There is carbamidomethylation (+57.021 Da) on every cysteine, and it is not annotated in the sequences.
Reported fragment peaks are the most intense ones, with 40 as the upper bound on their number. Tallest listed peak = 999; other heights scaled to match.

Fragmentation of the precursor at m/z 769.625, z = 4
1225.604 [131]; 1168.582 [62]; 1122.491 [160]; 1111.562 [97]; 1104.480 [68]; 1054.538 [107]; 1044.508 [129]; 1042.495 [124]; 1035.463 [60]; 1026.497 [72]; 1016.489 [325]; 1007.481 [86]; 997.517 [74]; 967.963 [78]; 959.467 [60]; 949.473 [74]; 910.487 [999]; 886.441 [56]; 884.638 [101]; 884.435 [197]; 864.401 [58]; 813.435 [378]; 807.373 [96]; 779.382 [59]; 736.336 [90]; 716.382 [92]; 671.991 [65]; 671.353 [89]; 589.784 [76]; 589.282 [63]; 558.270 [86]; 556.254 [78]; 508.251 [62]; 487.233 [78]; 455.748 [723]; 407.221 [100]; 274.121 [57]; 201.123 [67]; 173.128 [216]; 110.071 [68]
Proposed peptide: MAAAAAALSGAGTPPAGGGAGGGGAGGGGSPPGGWAVAR
Posterior probability: 90%
Other contenders: nothing close
Elemental formula: C129H203N43O43S; Calculated monoisotopic mass: 3074.4741 Da; Intensity explained: 72%; Bonds covered: 15 of 38; Protein match: Forkhead box protein K2 (FOXK2, Q01167); Protein positions: 1-39; Species: Homo sapiens; Order taken from the database: M1-A3, S9-A11, G12-T13, P15-A25, G33-R39
Fragment ions: {"y7": 716.382, "y8": 813.435, "y8^2+": 407.221, "y9": 910.487, "y9^2+": 455.748, "y10": 997.517, "y11": 1054.538, "y12": 1111.562, "y13": 1168.582, "y14": 1225.604, "y25^2+": 967.963, "y26^2+": 1016.489, "b3": 274.121, "b6": 487.233, "b7": 558.270, "b8": 671.353, "b11": 886.441, "b13": 1044.508, "y26-H2O^2+": 1007.481, "b13-H2O": 1026.497, "int. LS-CO": 173.128, "int. LS": 201.123}

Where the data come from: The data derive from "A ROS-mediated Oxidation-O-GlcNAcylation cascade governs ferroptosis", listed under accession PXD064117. organism=Homo sapiens. Experimental condition: material: immunoprecipitated FOXK2 protein; extract: FOXK2 immunoprecipitation, S-Trap digest. Protease used: trypsin. The measurements used Orbitrap Fusion Lumos as the mass spectrometer and HCD for fragmentation.